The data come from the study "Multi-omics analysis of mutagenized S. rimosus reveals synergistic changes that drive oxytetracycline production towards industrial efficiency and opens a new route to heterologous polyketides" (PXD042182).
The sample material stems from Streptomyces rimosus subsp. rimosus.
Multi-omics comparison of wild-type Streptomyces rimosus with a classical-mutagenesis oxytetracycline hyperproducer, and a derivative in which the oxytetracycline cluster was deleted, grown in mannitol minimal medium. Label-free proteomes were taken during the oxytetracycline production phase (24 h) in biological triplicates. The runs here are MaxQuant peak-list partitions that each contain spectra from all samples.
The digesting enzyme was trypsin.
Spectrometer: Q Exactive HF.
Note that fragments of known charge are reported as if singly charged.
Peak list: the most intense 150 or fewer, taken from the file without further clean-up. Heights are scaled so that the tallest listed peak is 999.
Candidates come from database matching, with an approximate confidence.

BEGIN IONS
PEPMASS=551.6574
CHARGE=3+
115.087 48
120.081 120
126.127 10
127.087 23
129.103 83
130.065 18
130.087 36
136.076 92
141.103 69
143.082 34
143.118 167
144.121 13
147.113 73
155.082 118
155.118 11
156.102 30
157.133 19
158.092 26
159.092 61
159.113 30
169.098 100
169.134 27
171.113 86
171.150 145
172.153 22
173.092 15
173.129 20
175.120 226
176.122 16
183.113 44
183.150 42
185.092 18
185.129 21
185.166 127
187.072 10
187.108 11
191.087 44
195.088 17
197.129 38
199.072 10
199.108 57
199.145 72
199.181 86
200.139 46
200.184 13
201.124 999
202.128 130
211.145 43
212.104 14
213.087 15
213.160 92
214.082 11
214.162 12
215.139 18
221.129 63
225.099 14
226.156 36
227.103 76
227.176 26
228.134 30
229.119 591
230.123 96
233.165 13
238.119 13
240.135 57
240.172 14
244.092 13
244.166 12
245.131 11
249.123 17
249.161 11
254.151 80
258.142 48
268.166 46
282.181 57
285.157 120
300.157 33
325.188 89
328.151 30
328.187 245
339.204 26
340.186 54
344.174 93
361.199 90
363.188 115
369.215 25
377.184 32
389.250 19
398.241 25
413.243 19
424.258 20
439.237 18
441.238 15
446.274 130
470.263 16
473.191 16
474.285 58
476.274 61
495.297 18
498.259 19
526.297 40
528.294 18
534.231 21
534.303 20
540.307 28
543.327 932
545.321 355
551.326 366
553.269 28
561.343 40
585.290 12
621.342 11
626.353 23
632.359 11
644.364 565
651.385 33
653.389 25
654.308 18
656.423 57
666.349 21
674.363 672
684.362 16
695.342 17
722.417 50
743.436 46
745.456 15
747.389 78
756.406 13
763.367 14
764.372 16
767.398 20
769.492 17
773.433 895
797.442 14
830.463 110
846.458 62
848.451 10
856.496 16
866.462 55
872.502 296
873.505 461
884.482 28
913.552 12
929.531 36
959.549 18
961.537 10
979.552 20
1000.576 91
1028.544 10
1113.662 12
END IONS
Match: IVTPELSGSLLPGITR - high
Molecular formula: C74H129N19O23; Calculated mass: 1651.9509 Da; Error: -0.3 ppm; Intensity explained: 16%; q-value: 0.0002; Protein: Branched-chain-amino-acid aminotransferase (ilvE, A0ABY3YZ66); Residues: 251-266; Measured neutral mass: 1651.950 Da; Residues the ladder does not order: I1-V2, T3-E5, I14-T15
Identified fragments: 175.120 = y1, 389.250 = y3, 446.274 = y4, 543.327 = y5, 769.492 = y7, 913.552 = y9, 1000.576 = y10, 1113.662 = y11, 213.160 = b2, 540.307 = b5, 653.389 = b6, 797.442 = b8, 884.482 = b9, 158.092 = y1-17, 526.297 = y5-17, 722.417 = b7-18, 866.462 = b9-18, 979.552 = b10-18, 185.166 = a2, 176.122 = y1 M+1, 214.162 = b2 M+1